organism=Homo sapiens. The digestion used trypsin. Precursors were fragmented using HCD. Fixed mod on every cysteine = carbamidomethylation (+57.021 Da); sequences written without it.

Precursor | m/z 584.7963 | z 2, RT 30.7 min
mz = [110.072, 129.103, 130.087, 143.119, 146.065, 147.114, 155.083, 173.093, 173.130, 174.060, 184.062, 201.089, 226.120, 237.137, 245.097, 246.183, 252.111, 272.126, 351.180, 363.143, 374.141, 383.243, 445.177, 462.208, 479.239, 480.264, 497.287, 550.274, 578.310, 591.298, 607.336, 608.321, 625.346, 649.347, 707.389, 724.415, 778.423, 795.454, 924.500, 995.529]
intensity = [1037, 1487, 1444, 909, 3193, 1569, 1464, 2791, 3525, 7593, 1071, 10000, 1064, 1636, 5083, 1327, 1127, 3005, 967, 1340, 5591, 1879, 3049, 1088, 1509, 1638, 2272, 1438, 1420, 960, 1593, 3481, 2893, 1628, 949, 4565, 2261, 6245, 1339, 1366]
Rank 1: (ac)-MAEAVQNHVK (confidence 99%)
Calculated monoisotopic mass: 1167.5706 Da
Precursor mass error: +6.3 ppm
Explained intensity: 83%
Bonds covered: 9 of 9
Organism: Homo sapiens
Measured neutral mass: 1167.578 Da
Order not fixed by the main ion series: none
Marked peaks:
147.114,y1
246.183,y2
383.243,y3
497.287,y4
625.346,y5
724.415,y6
795.454,y7
924.500,y8
995.529,y9
174.060,b1
245.097,b2
374.141,b3
445.177,b4
462.208,b8^2
129.103,y1-18
130.087,y1-17
480.264,y4-17
608.321,y5-17
707.389,y6-17
778.423,y7-17
146.065,a1
173.093,int. AE-28
201.089,int. AE
237.137,int. HV
252.111,int. NH
272.126,int. AEA
351.180,int. NHV
479.239,int. VQNH
110.072,Imm-H